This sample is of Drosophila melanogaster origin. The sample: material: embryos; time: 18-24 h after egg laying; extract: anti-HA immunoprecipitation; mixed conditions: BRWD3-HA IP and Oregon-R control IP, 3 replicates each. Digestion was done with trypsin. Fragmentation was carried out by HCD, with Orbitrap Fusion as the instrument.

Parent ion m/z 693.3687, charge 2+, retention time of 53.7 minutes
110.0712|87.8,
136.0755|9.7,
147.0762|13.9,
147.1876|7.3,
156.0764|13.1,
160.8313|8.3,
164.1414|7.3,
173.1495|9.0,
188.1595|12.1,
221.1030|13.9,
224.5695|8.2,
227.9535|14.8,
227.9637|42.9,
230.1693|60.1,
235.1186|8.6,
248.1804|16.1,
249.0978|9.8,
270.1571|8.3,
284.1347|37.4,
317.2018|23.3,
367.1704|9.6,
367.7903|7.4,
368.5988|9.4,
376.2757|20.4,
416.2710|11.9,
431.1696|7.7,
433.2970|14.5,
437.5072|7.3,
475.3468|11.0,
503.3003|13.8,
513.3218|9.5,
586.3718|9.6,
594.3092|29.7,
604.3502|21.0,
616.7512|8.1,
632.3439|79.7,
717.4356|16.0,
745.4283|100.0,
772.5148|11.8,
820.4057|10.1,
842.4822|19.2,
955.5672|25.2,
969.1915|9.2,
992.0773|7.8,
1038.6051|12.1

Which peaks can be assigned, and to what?
147.0762 y1 | 284.1347 y2 | 431.1696 y3 | 317.2018 b1 | 416.2710 b2 | 503.3003 b3 | 632.3439 b4 | 745.4283 b5 | 842.4822 b6 | 955.5672 b7 | 367.1704 y3-CH4SO | 1038.6051 b8-CH4SO | 604.3502 a4 | 717.4356 a5 | 110.0712 imm. H | 230.1693 intact tag

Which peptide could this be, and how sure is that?
(+229.16)-SVSELPIM(+15.99)HQ
How sure: 0.99

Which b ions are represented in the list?
b1, b2, b3, b4, b5, b6 and b7.

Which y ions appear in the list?
y1, y2 and y3.